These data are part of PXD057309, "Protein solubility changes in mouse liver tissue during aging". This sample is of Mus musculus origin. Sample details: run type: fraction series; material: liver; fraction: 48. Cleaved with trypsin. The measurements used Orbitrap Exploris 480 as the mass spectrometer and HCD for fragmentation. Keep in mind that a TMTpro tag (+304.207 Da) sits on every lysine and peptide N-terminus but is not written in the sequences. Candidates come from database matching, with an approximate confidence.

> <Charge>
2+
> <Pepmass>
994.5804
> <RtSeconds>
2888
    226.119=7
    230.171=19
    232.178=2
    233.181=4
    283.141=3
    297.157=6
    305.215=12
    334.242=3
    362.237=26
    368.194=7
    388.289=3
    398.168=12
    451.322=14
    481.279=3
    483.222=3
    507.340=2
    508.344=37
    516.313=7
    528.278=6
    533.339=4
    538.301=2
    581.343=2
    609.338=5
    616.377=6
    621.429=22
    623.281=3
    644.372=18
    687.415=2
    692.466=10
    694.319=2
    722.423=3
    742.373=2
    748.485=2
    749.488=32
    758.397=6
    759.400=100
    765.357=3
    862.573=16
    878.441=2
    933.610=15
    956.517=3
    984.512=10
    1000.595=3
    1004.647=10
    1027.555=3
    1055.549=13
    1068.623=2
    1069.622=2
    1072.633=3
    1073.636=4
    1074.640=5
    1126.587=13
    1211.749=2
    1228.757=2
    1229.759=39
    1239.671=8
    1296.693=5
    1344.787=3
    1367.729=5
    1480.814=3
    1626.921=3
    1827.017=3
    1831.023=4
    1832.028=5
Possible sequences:
1. GPGQDPQAALGALGK	0.99
Modified residues: only the fixed ones; Chemical formula: C75[13C]14H148N20[15N]4O26; Cleavages seen: 12 of 14; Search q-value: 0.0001; Protein: Valine--tRNA ligase (Vars1, Q9Z1Q9); Protein positions: 123-137; Order not fixed by the main ion series: P2-G3, P6-Q7
Marked peaks: {"b5": 759.400, "y10": 1229.759, "y2": 508.344, "y5": 749.488, "b1": 362.237, "y3": 621.429, "b4": 644.372, "y6": 862.573, "y7": 933.610, "y1": 451.322, "b9": 1126.587, "b8": 1055.549, "int. PGQD": 398.168, "tag ion": 305.215, "b7": 984.512, "y4": 692.466, "y8": 1004.647, "b10": 1239.671, "int. PQ": 226.119, "int. PQAA": 368.194, "b3": 516.313, "int. PQA": 297.157, "a4": 616.377, "b12": 1367.729, "b11": 1296.693, "y14": 1626.921, "int. PGQ": 283.141, "a7": 956.517, "y11": 1344.787, "a8": 1027.555, "int. PQAAL": 481.279, "b13": 1480.814, "a1": 334.242, "int. PGQDPQ": 623.281, "b5-NH3": 742.373, "int. PQAALG": 538.301}